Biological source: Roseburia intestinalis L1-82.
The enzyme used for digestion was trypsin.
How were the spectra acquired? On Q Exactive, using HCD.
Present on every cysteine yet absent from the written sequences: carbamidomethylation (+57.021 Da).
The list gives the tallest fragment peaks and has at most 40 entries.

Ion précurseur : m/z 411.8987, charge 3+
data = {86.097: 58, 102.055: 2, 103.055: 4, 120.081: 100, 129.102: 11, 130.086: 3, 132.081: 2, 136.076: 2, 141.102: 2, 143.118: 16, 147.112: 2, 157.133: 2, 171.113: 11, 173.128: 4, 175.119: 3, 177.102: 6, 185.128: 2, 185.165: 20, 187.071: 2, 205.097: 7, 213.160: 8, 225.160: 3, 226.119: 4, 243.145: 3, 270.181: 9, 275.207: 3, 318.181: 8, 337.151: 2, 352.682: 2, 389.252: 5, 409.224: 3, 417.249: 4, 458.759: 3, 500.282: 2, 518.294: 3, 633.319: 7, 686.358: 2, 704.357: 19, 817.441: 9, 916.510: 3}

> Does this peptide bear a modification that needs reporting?
Modifications to report: none.

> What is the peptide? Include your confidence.
FGIVIADENKK
How sure: very strong
Competing matches: none

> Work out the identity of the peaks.
y1: 147.112
y2: 275.207
y3: 389.252
y4: 518.294
y5: 633.319
y6: 704.357
y6^2: 352.682
y7: 817.441
y7^2: 409.224
y8: 916.510
y8^2: 458.759
b2: 205.097
b3: 318.181
b4: 417.249
y1-H2O: 129.102
y1-NH3: 130.086
y4-H2O: 500.282
a2: 177.102
int. GI-CO: 143.118
int. IA-CO: 157.133
int. GI: 171.113
int. IA: 185.128
int. IV-CO: 185.165
int. AD: 187.071
int. IV: 213.160
int. NK: 243.145
int. GIV: 270.181
immonium L/I: 86.097
immonium E: 102.055
immonium F: 120.081

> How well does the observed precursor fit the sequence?
That is an error of -1.8 ppm, since the calculated m/z is 411.8994.

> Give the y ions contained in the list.
y1, y2, y3, y4, y5, y6, y7 and y8.